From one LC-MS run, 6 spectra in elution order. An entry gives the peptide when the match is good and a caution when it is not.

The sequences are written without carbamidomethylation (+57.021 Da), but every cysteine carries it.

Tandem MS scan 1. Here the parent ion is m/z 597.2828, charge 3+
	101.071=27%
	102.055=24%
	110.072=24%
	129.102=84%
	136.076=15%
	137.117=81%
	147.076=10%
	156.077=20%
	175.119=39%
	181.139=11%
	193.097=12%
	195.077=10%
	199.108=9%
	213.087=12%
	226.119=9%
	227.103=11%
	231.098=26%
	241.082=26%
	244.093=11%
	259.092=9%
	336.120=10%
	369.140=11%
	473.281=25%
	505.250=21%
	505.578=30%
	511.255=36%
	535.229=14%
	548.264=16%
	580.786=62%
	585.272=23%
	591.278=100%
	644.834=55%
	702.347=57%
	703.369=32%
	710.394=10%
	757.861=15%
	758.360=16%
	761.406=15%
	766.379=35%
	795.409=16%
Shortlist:
1. EEQDKGREDTEGQIR	very strong, 99%
Chemical formula: C70H116N24O31; Monoisotopic mass: 1788.8238 Da; Protein: Protein AHNAK2 (AHNAK2, Q8IVF2); Location: 567-581
Ion assignments: 101.071 -> immonium Q; 102.055 -> a1; 175.119 -> y1; 231.098 -> a2; 241.082 -> b2-H2O; 244.093 -> internal QD; 259.092 -> b2; 369.140 -> b3-H2O; 473.281 -> y4; 511.255 -> y13³⁺; 535.229 -> b9-H2O²⁺; 580.786 -> y10²⁺; 591.278 -> p-H2O³⁺; 644.834 -> y11²⁺; 702.347 -> y12²⁺; 703.369 -> y6; 757.861 -> y13-NH3²⁺; 758.360 -> y13-NH3²⁺ iso1; 766.379 -> y13²⁺

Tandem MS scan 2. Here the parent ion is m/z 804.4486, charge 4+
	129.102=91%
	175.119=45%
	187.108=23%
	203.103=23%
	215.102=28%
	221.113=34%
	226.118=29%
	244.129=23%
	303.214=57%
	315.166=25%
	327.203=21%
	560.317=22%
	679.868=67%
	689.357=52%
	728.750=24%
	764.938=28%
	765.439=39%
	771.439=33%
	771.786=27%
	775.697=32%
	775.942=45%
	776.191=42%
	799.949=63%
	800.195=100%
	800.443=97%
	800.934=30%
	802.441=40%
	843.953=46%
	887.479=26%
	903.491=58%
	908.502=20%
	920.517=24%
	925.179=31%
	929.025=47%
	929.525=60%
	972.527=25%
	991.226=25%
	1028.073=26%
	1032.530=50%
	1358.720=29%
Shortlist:
1. DKAKLKKTETQEKNTLPTKETIEQEKR	very strong, 98%
Chemical formula: C137H240N40O48; Monoisotopic mass: 3213.7569 Da; Protein: Thymosin beta-10 (TMSB10, P63313); Location: 14-40
Ion assignments: 175.119 -> y1; 226.118 -> b2-H2O; 244.129 -> b2; 303.214 -> y2; 315.166 -> b3; 327.203 -> internal PTK; 560.317 -> y4; 679.868 -> y11²⁺; 689.357 -> y5; 764.938 -> b13²⁺; 765.439 -> b13²⁺ iso1; 771.439 -> b20³⁺; 799.949 -> p-H2O⁴⁺; 800.195 -> p-NH3⁴⁺; 800.443 -> p-NH3⁴⁺ iso1; 802.441 -> y6; 843.953 -> y14²⁺; 903.491 -> y7; 920.517 -> b16-NH3²⁺; 929.025 -> b16²⁺; 929.525 -> b16²⁺ iso1; 972.527 -> y16²⁺; 991.226 -> y25³⁺; 1028.073 -> b18²⁺; 1032.530 -> y8; 1358.720 -> y11

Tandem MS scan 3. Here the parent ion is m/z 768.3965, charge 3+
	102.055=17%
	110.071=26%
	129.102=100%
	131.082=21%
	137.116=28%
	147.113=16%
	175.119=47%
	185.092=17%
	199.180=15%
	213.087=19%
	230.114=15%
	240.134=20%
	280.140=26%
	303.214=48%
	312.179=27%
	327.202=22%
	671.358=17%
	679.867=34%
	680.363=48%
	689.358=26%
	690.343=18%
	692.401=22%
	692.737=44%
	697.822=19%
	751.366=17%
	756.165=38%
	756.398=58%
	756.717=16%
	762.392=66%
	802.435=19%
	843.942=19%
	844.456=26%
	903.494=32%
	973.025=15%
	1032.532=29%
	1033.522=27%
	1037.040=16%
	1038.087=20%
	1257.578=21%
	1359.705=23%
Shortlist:
1. ETQEKN(deam)TLPTKETIEQEKR	strong, 85%
2. ETQ(deam)EKNTLPTKETIEQEKR	very weak, 15%
Chemical formula: C96H163N27O38; Monoisotopic mass: 2302.1652 Da; Protein: Thymosin beta-10 (TMSB10, P63313); Location: 22-40
Ion assignments under the best match: 102.055 -> a1; 175.119 -> y1; 213.087 -> b2-H2O; 303.214 -> y2; 327.202 -> internal PTK; 671.358 -> y5-H2O; 679.867 -> y11²⁺; 680.363 -> y11²⁺ iso1; 689.358 -> y5; 751.366 -> b13²⁺; 762.392 -> p-H2O³⁺; 802.435 -> y6; 844.456 -> y14²⁺; 903.494 -> y7; 973.025 -> y16²⁺; 1032.532 -> y8; 1037.040 -> y17²⁺

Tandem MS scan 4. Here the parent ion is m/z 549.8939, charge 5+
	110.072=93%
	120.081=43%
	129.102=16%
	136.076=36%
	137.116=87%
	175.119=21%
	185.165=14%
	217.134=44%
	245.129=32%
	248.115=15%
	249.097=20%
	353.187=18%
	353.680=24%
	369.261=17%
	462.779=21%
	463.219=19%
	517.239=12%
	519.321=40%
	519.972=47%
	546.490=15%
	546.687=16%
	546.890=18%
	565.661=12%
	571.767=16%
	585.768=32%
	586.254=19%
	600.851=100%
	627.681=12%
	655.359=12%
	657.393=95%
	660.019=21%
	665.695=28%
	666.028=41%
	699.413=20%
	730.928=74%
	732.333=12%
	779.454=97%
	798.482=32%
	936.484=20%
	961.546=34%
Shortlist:
1. QHKDELNADHPFIYIIRHNKTR	very strong, 99%
Chemical formula: C122H189N39O34; Monoisotopic mass: 2744.4259 Da; Protein: Serpin B5 (SERPINB5, P36952); Location: 343-364
Ion assignments: 110.072 -> immonium H; 120.081 -> immonium F; 136.076 -> immonium Y; 175.119 -> y1; 217.134 -> internal PF-CO; 245.129 -> internal PF; 248.115 -> b2-H2O; 249.097 -> b2-NH3; 462.779 -> y7²⁺; 517.239 -> b9-H2O²⁺; 519.321 -> y8²⁺; 519.972 -> y12³⁺; 546.490 -> p-NH3⁵⁺; 546.687 -> p-NH3⁵⁺ iso1; 546.890 -> p-NH3⁵⁺ iso2; 565.661 -> y13³⁺; 585.768 -> b10-H2O²⁺; 600.851 -> y9²⁺; 627.681 -> y15³⁺; 655.359 -> y5; 657.393 -> y10²⁺; 665.695 -> y16³⁺; 666.028 -> y16³⁺ iso1; 730.928 -> y11²⁺; 779.454 -> y12²⁺

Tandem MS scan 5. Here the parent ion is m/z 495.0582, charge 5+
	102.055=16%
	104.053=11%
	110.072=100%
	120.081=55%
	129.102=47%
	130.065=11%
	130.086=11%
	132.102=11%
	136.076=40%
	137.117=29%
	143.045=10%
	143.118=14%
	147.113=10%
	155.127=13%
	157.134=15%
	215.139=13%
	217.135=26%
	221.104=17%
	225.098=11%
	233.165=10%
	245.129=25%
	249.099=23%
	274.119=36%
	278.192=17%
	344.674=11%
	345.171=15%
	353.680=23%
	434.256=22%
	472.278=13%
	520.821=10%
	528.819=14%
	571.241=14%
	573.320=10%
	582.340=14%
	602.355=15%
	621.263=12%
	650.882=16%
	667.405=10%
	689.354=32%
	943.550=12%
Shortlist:
1. (pyro)-QHKDELNADHPFIYIIRHNK	strong, 90%
Chemical formula: C112H167N33O31; Monoisotopic mass: 2470.2506 Da; Protein: Serpin B5 (SERPINB5, P36952); Location: 343-362
Ion assignments: 102.055 -> immonium E; 110.072 -> immonium H; 120.081 -> immonium F; 129.102 -> y1-H2O; 130.086 -> y1-NH3; 136.076 -> immonium Y; 147.113 -> y1; 217.135 -> internal PF-CO; 221.104 -> a2; 245.129 -> internal PF; 249.099 -> b2; 434.256 -> y10³⁺; 472.278 -> y7²⁺; 528.819 -> y8²⁺; 602.355 -> y9²⁺; 621.263 -> b5; 650.882 -> y10²⁺; 667.405 -> y5; 943.550 -> y7

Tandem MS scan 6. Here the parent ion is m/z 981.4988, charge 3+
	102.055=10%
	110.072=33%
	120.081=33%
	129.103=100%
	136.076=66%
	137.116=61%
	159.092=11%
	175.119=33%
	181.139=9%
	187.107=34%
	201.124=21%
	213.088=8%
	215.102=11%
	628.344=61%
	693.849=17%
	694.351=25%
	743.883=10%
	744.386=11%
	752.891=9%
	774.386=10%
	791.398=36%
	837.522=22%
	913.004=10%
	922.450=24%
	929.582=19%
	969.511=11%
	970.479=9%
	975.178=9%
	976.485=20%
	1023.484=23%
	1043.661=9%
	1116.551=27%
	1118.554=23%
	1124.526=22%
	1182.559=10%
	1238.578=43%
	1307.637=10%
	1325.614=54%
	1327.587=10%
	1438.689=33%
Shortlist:
1. DVDIRKDLYANTVLSGGTTMYPGIADR isolated at M+1	moderate, 80%
2. DVDIRKDLYAN(deam)TVLSGGTTMYPGIADR	very weak, 10%
Ion assignments under the best match: 136.076 -> immonium Y; 175.119 -> y1; 187.107 -> a2; 201.124 -> internal TV; 215.102 -> b2; 628.344 -> y6; 693.849 -> b12-H2O²⁺; 694.351 -> b12-NH3²⁺; 743.883 -> b13-NH3²⁺; 744.386 -> b13-NH3²⁺ iso1; 774.386 -> y7-NH3; 791.398 -> y7; 922.450 -> y8; 1023.484 -> y9; 1124.526 -> y10; 1238.578 -> y12; 1325.614 -> y13; 1438.689 -> y14

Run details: The sample was sourced from Homo sapiens. Experimental condition: material: cell lysate; method: SILAC, Q Exactive; silac pair: MCF-10A vs MCF-7. The technique used to fragment the peptides was HCD.